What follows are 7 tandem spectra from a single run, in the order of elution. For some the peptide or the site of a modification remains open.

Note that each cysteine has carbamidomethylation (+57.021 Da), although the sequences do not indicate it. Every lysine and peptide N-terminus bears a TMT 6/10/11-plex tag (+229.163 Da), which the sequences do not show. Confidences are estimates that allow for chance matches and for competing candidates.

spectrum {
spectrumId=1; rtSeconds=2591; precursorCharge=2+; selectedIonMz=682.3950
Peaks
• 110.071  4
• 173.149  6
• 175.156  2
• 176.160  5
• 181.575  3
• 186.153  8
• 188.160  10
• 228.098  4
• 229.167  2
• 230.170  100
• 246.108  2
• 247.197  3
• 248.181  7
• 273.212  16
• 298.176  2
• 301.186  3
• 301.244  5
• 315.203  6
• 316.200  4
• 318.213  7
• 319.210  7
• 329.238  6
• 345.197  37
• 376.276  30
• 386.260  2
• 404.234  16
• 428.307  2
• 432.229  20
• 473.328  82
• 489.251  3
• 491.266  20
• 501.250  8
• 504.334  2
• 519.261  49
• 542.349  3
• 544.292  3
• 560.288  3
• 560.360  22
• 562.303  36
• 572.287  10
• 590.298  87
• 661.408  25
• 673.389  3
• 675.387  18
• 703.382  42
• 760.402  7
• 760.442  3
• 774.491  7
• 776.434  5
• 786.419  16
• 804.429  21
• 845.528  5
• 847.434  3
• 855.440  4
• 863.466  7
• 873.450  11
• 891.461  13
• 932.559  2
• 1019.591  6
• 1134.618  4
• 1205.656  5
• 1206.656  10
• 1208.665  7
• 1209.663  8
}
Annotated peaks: 376.276 -> y(1) | 473.328 -> y(2) | 560.360 -> y(3) | 661.408 -> y(4) | 774.491 -> y(5) | 845.528 -> y(6) | 932.559 -> y(7) | 1019.591 -> y(8) | 345.197 -> b(1) | 432.229 -> b(2) | 519.261 -> b(3) | 590.298 -> b(4) | 703.382 -> b(5) | 804.429 -> b(6) | 891.461 -> b(7) | 542.349 -> y(3)-H2O | 501.250 -> b(3)-H2O | 572.287 -> b(4)-H2O | 786.419 -> b(6)-H2O | 873.450 -> b(7)-H2O | 404.234 -> a(2) | 491.266 -> a(3) | 562.303 -> a(4) | 675.387 -> a(5) | 776.434 -> a(6) | 863.466 -> a(7) | 673.389 -> precursor-H2O^2 | 228.098 -> int. SSA-H2O | 246.108 -> int. SSA | 230.170 -> tag ion
Top hit: N(+0.98)SSAITSPK
P(correct): 99%
Protein's organism: Mus musculus
Observed mass: 1362.775 Da
Order taken from the database: none

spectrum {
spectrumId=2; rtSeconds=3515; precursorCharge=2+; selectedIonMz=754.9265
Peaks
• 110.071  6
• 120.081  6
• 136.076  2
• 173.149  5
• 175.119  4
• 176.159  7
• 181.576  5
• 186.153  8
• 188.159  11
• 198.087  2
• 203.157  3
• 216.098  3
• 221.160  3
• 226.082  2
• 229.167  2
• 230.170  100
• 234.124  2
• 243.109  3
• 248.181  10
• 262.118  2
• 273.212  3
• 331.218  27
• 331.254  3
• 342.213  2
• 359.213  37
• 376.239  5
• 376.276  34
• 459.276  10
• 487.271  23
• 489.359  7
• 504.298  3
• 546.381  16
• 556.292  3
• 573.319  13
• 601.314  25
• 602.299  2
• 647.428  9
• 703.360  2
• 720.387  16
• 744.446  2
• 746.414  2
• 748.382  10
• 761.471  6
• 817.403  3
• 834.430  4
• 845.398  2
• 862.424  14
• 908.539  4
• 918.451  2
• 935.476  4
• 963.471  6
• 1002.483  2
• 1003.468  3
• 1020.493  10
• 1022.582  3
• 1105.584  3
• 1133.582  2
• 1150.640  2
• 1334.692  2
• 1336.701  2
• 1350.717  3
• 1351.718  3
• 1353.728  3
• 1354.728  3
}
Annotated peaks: 376.276 -> y(1) | 489.359 -> y(2) | 546.381 -> y(3) | 647.428 -> y(4) | 761.471 -> y(5) | 908.539 -> y(6) | 1022.582 -> y(7) | 1150.640 -> y(8) | 359.213 -> b(1) | 487.271 -> b(2) | 601.314 -> b(3) | 748.382 -> b(4) | 862.424 -> b(5) | 963.471 -> b(6) | 1020.493 -> b(7) | 1133.582 -> b(8) | 744.446 -> y(5)-NH3 | 845.398 -> b(5)-NH3 | 1002.483 -> b(7)-H2O | 1003.468 -> b(7)-NH3 | 331.218 -> a(1) | 459.276 -> a(2) | 573.319 -> a(3) | 720.387 -> a(4) | 834.430 -> a(5) | 935.476 -> a(6) | 1105.584 -> a(8) | 746.414 -> precursor-NH3^2 | 198.087 -> int. NT-H2O | 216.098 -> int. NT | 234.124 -> int. NF-CO | 243.109 -> int. QN | 262.118 -> int. NF | 120.081 -> immonium F | 230.170 -> tag ion
Top hit: Q(+0.98)QNFNTGIK
P(correct): 99%
Protein's organism: Mus musculus
Observed mass: 1507.838 Da
Order taken from the database: none

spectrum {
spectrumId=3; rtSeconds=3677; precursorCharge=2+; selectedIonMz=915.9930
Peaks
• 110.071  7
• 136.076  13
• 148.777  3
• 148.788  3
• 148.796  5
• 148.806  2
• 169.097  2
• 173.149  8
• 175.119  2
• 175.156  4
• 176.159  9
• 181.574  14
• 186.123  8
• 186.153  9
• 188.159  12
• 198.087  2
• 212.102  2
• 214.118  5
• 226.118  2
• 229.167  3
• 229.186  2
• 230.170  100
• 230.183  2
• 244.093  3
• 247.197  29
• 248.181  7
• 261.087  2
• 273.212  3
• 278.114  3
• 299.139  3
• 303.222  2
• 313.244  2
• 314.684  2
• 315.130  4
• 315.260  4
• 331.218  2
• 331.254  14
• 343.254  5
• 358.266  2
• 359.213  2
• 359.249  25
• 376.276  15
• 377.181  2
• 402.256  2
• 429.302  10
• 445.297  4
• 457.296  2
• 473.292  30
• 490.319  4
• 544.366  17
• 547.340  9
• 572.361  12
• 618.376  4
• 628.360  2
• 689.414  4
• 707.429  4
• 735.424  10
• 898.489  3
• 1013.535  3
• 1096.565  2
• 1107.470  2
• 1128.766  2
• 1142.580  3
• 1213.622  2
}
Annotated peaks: 175.119 -> y(1) | 1142.580 -> y(9) | 1213.622 -> y(10) | 331.218 -> b(1) | 402.256 -> b(2) | 473.292 -> b(3) | 303.222 -> a(1) | 445.297 -> a(3) | 110.071 -> immonium H | 230.170 -> tag ion
Top hit: TAAGSAVSICQHSRR picked at isotope +1
P(correct): 45%
Observed mass: 1829.971 Da (M+1 peak)

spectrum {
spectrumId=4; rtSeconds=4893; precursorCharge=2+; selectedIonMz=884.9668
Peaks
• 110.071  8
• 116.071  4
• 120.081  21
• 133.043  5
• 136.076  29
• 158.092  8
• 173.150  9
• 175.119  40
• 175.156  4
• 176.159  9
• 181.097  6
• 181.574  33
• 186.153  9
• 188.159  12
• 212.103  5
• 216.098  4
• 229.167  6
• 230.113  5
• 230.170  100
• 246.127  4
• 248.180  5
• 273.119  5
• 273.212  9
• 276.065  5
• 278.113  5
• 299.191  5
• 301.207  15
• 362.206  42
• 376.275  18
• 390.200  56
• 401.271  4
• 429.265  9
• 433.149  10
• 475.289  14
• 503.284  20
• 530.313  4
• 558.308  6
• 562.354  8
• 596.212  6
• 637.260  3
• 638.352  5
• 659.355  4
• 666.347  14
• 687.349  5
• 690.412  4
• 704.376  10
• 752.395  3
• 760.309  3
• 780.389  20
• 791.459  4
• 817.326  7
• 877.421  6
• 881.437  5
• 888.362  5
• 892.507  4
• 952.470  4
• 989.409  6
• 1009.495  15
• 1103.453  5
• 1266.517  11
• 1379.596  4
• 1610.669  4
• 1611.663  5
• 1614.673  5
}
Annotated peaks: 376.275 -> y(1) | 562.354 -> y(2) | 690.412 -> y(4) | 791.459 -> y(5) | 892.507 -> y(6) | 301.207 -> b(1) | 429.265 -> b(2) | 558.308 -> b(3) | 687.349 -> b(4) | 877.421 -> b(5) | 273.212 -> a(1) | 401.271 -> a(2) | 530.313 -> a(3) | 659.355 -> a(4) | 230.170 -> tag ion
Top hit: AQEEW(+3.99)TTGAWK
P(correct): 40%
Observed mass: 1767.919 Da

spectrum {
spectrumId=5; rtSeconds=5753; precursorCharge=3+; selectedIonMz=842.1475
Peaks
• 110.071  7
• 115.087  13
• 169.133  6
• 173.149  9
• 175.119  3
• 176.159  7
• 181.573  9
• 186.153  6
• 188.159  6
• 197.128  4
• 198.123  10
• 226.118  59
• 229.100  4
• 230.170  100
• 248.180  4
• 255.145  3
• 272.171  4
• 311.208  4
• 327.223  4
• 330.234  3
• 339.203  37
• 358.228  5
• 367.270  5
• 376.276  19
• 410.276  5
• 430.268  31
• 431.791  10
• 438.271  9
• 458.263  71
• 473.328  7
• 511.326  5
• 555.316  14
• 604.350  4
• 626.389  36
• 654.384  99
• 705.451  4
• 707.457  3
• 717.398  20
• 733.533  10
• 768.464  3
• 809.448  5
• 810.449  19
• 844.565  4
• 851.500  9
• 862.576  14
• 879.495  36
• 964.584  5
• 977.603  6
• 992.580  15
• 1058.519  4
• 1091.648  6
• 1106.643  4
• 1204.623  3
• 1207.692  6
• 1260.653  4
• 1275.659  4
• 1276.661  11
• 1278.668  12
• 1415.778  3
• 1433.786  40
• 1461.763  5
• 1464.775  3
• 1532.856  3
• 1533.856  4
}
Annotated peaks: 376.276 -> y(1) | 733.533 -> y(2) | 367.270 -> y(2)^2 | 862.576 -> y(3) | 431.791 -> y(3)^2 | 977.603 -> y(4) | 1106.643 -> y(5) | 1207.692 -> y(6) | 604.350 -> y(6)^2 | 1433.786 -> y(8) | 717.398 -> y(8)^2 | 1532.856 -> y(9) | 327.223 -> b(1) | 458.263 -> b(2) | 555.316 -> b(3) | 654.384 -> b(4) | 879.495 -> b(6) | 992.580 -> b(7) | 1091.648 -> b(8) | 844.565 -> y(3)-H2O | 1415.778 -> y(8)-H2O | 430.268 -> a(2) | 626.389 -> a(4) | 851.500 -> a(6) | 964.584 -> a(7) | 169.133 -> int. PV-CO | 197.128 -> int. PV | 198.123 -> int. PQ-CO | 226.118 -> int. PQ | 229.100 -> int. MP | 339.203 -> int. PQL | 438.271 -> int. VPQL | 230.170 -> tag ion | 1533.856 -> y(9) M+1
Top hit: PMPVPQLVPETEDEKK
P(correct): 99%
Protein's organism: Mus musculus
Observed mass: 2523.421 Da
Order taken from the database: P5-Q6, P9-E10

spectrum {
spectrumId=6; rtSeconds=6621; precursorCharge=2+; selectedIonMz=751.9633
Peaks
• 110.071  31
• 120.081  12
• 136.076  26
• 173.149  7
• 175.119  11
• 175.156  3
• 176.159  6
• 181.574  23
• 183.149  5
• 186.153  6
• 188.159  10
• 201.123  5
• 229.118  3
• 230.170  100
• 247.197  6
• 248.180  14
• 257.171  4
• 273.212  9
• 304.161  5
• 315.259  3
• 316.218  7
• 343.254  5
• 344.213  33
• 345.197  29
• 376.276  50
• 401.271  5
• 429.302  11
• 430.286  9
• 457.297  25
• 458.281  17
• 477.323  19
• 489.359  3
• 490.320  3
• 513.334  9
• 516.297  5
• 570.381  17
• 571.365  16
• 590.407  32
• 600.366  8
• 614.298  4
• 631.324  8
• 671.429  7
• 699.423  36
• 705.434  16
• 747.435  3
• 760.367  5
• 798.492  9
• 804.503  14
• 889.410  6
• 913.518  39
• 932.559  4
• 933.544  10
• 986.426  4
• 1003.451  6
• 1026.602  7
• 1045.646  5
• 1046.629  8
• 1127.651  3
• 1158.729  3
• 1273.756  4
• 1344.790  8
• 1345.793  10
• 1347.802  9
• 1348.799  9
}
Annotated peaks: 376.276 -> y(1) | 477.323 -> y(2) | 590.407 -> y(3) | 705.434 -> y(4) | 804.503 -> y(5) | 932.559 -> y(6) | 1045.646 -> y(7) | 1158.729 -> y(8) | 345.197 -> b(1) | 458.281 -> b(2) | 571.365 -> b(3) | 699.423 -> b(4) | 798.492 -> b(5) | 913.518 -> b(6) | 1026.602 -> b(7) | 1127.651 -> b(8) | 344.213 -> y(4)-H2O^2 | 430.286 -> a(2) | 671.429 -> a(4) | 201.123 -> int. DL-CO | 229.118 -> int. DL | 230.170 -> tag ion
Top hit: N(+0.98)LLQVDLTK
P(correct): 80%
Also possible: NLLQ(+0.98)VDLTK (confidence 15%)
Localization is not certain.
Observed mass: 1501.912 Da

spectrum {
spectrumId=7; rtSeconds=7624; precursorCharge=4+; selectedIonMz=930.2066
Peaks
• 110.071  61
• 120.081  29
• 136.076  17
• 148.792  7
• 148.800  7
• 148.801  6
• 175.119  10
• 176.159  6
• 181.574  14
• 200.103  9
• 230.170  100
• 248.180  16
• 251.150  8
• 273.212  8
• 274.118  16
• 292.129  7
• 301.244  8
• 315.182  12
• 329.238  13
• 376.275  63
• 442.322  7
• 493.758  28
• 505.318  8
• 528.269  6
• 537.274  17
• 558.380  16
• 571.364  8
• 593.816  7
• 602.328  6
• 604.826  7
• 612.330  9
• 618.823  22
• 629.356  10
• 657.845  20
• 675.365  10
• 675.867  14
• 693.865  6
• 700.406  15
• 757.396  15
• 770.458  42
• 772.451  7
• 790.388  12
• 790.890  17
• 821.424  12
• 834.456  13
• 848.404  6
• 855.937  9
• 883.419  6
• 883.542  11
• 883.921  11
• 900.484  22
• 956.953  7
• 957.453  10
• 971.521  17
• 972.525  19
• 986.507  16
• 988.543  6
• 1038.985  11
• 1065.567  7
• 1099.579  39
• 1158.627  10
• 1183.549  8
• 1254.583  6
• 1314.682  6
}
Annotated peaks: 376.275 -> y(1) | 505.318 -> y(2) | 1065.567 -> y(6) | 790.388 -> y(11)^2 | 883.419 -> y(13)^2 | 956.953 -> y(14)^2 | 629.356 -> b(3) | 315.182 -> b(3)^2 | 986.507 -> b(6) | 493.758 -> b(6)^2 | 537.274 -> b(7)^2 | 593.816 -> b(8)^2 | 1314.682 -> b(9) | 657.845 -> b(9)^2 | 757.396 -> b(11)^2 | 821.424 -> b(12)^2 | 612.330 -> b(3)-NH3 | 528.269 -> b(7)-H2O^2 | 120.081 -> immonium F | 136.076 -> immonium Y | 230.170 -> tag ion | 790.890 -> y(11)^2 M+1 | 883.921 -> y(13)^2 M+1 | 957.453 -> y(14)^2 M+1
Top hit: RQDLEDSLQAQQYFADANEAESWMREK picked at isotope +1
P(correct): 99%
Protein's organism: Mus musculus
Observed mass: 3716.797 Da (M+1 peak)
Order taken from the database: R1-D3, L4-D6, A10-Q11, A15-D16, A17-E21, S22-R25

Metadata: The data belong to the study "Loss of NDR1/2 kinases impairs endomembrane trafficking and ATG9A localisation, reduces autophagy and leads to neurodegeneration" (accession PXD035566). The sample was prepared from Mus musculus. The sample: strain: C57BL/6J background; material: hippocampus; time: postnatal day 20; extract: total proteome (phospho-enrichment flow-through), high-pH reversed-phase fraction; tmt mix: 5 control and 5 Ndr1/2 double knockout hippocampi; fraction: high-pH fraction 4. Peptides were produced with trypsin as the protease. Spectra were recorded on Orbitrap Eclipse using HCD fragmentation.